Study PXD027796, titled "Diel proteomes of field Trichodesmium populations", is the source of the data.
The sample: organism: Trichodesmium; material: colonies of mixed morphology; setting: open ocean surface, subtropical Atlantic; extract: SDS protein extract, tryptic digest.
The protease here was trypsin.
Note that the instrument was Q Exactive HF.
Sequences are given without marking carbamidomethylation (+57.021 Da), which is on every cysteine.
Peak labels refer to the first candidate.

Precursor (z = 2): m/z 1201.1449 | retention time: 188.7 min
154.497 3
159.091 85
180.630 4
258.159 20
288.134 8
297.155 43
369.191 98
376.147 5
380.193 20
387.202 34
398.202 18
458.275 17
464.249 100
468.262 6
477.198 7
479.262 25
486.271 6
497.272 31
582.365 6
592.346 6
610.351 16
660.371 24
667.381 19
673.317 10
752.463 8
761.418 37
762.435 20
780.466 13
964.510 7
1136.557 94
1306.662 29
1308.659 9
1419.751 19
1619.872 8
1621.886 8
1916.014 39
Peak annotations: none made
Sequence: not identified
Observed mass: 2400.275 Da